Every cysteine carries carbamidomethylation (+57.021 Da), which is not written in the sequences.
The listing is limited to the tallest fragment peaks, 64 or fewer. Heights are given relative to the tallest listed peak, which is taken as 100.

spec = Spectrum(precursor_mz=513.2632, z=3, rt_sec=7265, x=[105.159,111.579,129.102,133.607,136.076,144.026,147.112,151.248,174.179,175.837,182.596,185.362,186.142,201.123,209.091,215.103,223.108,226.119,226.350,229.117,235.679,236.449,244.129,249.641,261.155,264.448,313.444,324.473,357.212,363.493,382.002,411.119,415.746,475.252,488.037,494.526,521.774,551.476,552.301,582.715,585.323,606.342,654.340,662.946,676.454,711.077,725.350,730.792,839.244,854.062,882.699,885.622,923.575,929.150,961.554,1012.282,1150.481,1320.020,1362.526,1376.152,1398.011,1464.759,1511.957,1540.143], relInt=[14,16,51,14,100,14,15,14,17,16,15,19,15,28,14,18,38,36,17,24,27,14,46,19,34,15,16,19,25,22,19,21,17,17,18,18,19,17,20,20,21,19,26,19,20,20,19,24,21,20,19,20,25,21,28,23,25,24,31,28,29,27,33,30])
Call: KDLLDLDSYVDNK 0.99
Mods: none
Chemical formula: C67H108N16O25
Backbone bonds with an ion: 7 of 12
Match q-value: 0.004
Order not fixed by the main ion series: K1-D2, L4-D5, L6-D7, S8-Y9, V10-D11
Fragment matches:
- y1-H2O+, 129.10
- immonium Y, 136.08
- y1+, 147.11
- b2-H2O+, 226.12
- b2+, 244.13
- y2+, 261.16
- b3+, 357.21
- y4+, 475.25
- b5+, 585.32
- y6+, 725.35

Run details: The sample derives from Mytilus galloprovincialis. Mediterranean mussels were challenged with waterborne Vibrio splendidus for 24 hours and hemolymph proteomes were compared with unchallenged controls. Hemocytes and serum were analysed separately, each as a TMT 10-plex of 5 control and 5 infected pools, fractionated into 8 high-pH fractions. Conditions of this sample: run type: fraction series; material: hemocytes; tmt mix: 5 control and 5 Vibrio splendidus infected pools; fraction: high pH fraction 1. Digest: trypsin. The measurements were made on LTQ Orbitrap Elite.